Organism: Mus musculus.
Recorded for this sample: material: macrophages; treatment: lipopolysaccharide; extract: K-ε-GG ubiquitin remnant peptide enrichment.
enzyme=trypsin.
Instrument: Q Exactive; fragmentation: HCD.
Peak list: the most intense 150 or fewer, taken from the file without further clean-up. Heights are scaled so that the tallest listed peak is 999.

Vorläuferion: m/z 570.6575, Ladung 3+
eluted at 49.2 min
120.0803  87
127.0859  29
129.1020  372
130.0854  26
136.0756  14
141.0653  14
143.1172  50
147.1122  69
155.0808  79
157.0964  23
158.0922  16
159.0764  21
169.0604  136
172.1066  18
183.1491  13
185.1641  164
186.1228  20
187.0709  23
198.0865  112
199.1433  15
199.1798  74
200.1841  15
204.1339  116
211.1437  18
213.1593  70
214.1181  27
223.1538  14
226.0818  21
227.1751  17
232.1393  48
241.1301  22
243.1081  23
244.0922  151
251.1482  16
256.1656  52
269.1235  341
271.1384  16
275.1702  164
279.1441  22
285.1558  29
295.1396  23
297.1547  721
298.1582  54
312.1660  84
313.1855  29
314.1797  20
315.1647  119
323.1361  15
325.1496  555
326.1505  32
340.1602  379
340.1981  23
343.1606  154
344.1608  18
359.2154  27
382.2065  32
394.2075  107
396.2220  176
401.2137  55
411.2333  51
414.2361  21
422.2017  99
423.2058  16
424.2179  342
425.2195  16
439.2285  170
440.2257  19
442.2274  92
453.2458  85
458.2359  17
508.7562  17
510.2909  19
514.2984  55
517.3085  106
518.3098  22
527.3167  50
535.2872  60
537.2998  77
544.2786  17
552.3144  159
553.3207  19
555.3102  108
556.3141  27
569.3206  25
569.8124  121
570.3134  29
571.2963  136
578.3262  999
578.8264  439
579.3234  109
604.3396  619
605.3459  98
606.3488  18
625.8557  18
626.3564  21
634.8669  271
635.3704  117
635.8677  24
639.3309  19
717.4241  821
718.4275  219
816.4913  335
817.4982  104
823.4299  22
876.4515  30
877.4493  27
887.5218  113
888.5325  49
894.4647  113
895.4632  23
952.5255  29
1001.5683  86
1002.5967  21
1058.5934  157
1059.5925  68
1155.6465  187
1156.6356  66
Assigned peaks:
147.11: y1 +K
204.13: y2 +G
275.17: y3 +A
517.31: y4 +K[GG]
604.34: y5 +S
717.42: y6 +I
359.22: y6 2+
816.49: y7 +V
887.52: y8 +A
1001.57: y9 +N
1058.59: y10 +G
1155.65: y11 +P
578.33: y11 2+
634.87: y12 2+ +L
187.07: b2 +EG
244.09: b3 +G
343.16: b4 +V
442.23: b5 +V
555.31: b6 +L
823.43: b9 +PGN
894.46: b10 +A
129.10: y1-H2O
130.09: y1-NH3
186.12: y2-H2O
626.36: y12-NH3 2+
169.06: b2-H2O
226.08: b3-H2O
325.15: b4-H2O
424.22: b5-H2O
537.30: b6-H2O
876.45: b10-H2O
159.08: a2
315.16: a4
414.24: a5
527.32: a6
127.09: internal-PG-CO
155.08: internal-PG
157.10: internal-GV
183.15: internal-LP-CO
185.16: internal-VL-CO
199.14: internal-VV
211.14: internal-LP
213.16: internal-VL
214.12: internal-GGV
243.11: internal-GNA
256.17: internal-GVV
269.12: internal-PGN
285.16: internal-NAV
313.19: internal-GGVV
314.18: internal-K[GG]A
340.16: internal-PGNA
382.21: internal-LPGN
401.21: internal-SK[GG]A
439.23: internal-PGNAV
458.24: internal-SK[GG]AG
514.30: internal-ISK[GG]A
552.31: internal-PGNAVI
326.15: b4-H2O M+1
344.16: b4 M+1
425.22: b5-H2O M+1
518.31: y4 M+1
553.32: internal-PGNAVI M+1
556.31: b6 M+1
578.83: y11 2+ M+1
579.32: y11 2+ M+2
605.35: y5 M+1
606.35: y5 M+2
635.37: y12 2+ M+1
635.87: y12 2+ M+2
718.43: y6 M+1
817.50: y7 M+1
877.45: b10-H2O M+1
888.53: y8 M+1
895.46: b10 M+1
1059.59: y10 M+1
Interpretation: EGGVVLPGNAVISK[GG]AGK (0.99)
PTMs: a diglycine remnant of ubiquitin on K14
Chemical formula: C74H128N22O24
Intensity explained: 79%
Cleavages seen: 15 of 16
Protein match: Protein mono-ADP-ribosyltransferase PARP14 (Parp14, Q2EMV9)
Location: 866-882
Neutral mass: 1708.951 Da